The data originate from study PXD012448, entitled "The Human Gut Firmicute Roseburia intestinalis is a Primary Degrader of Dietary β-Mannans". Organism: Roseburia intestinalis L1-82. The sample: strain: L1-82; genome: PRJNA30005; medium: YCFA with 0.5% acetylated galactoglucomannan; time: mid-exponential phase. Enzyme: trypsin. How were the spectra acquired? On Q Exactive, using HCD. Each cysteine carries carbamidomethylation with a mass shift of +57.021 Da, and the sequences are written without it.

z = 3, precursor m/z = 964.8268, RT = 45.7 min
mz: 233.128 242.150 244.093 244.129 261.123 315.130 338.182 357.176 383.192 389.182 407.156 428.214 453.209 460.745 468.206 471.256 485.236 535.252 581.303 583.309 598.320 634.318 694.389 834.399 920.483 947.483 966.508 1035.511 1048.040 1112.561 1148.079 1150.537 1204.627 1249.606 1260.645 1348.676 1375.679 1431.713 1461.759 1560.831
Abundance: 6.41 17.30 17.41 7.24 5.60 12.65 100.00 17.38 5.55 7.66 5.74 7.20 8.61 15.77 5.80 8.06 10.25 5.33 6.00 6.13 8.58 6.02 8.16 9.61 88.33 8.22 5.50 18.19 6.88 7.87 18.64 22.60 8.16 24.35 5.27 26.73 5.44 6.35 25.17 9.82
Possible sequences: {"GLADQLAEYGADKVIVVDDPELKDYR": 0.99}
PTMs: none
Calculated monoisotopic mass: 2891.4553 Da
Intensity explained: 88%
Protein match: Caffeyl-CoA reductase-Etf complex subunit CarE (etfA, C7G573)
Position in protein: 53-78
Species: Roseburia intestinalis
Measured neutral mass: 2891.459 Da
Peaks accounted for:
242.15	b3
244.09	internal DQ
244.13	internal DK
315.13	internal ADQ
338.18	y2
357.18	b4
407.16	internal YGAD
428.21	internal LADQ
453.21	y3
460.75	y7++
468.21	b5-NH3
485.24	b5
581.30	y4
583.31	internal PELKD
598.32	b6
694.39	y5
920.48	y7
966.51	y17++
1035.51	y8
1048.04	y18++
1112.56	y19++
1148.08	y20++
1150.54	y9
1204.63	y21++
1249.61	y10
1348.68	y11
1431.71	b14
1461.76	y12
1560.83	y13